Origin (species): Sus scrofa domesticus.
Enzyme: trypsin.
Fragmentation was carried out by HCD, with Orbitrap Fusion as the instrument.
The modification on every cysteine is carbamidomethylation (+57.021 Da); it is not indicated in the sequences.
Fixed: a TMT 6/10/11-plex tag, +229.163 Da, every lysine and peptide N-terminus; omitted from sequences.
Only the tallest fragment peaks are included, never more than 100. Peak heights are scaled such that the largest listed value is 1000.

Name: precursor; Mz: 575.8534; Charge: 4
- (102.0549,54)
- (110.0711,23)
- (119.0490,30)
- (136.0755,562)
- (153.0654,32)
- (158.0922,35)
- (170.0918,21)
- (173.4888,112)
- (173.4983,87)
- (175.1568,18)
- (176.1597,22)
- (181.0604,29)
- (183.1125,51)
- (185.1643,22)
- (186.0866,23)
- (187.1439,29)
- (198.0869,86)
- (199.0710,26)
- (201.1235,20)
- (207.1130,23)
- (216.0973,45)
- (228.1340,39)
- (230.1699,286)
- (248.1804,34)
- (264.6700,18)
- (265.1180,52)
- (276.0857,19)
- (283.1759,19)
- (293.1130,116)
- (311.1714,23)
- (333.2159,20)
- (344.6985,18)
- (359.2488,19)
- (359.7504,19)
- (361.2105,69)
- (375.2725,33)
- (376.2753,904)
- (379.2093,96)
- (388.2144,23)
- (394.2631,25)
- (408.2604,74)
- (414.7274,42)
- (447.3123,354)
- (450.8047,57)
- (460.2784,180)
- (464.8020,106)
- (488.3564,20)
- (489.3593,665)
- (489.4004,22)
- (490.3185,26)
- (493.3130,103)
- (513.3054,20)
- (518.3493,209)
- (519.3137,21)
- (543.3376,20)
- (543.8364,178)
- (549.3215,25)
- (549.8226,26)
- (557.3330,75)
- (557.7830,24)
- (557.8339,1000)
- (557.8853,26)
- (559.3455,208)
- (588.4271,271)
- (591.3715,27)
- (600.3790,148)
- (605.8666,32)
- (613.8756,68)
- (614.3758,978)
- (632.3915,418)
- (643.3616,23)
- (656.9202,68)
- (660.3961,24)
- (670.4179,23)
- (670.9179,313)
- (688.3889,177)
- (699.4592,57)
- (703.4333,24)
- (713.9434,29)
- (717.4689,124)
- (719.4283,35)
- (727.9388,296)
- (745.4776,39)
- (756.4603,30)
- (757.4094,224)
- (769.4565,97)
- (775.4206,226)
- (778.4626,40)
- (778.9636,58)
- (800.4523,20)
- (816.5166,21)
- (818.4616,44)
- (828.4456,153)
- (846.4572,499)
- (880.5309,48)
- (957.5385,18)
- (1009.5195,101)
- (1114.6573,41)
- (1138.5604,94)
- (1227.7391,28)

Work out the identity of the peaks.
y1 +K 376.28, y2 +A 447.31, y3 +A 518.35, y4 +N 632.39, y5 +L 745.48, b3²⁺ +KNN 408.26, b4²⁺ +L 464.80, b5²⁺ +G 493.31, b6 +E 1114.66, b6²⁺ 557.83, b7 +L 1227.74, b7²⁺ 614.38, b8²⁺ +I 670.92, b9²⁺ +N 727.94, b10²⁺ +T 778.46, y1-NH3 359.25, b6-NH3²⁺ 549.32, b7-NH3²⁺ 605.87, b9-NH3²⁺ 719.43, b10-H2O²⁺ 769.46, NA-CO internal 158.09, NA internal 186.09, NT-H2O internal 198.09, NT internal 216.10, NL internal 228.13, immonium E 102.05, cleaved tag 230.17, b6-NH3²⁺ iso1 549.82, b10²⁺ iso1 778.96

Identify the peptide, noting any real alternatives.
KNNLGELINTLNAAK [0.99]
Likely co-fragmented peptide: MVVESAYEVIK [z=3] - b2 460.28, y2 489.36, b3 559.35, y3 588.43, b4 688.39, y4 717.47, b5 775.42, b6 846.46, y5 880.53, b7 1009.52, b8 1138.56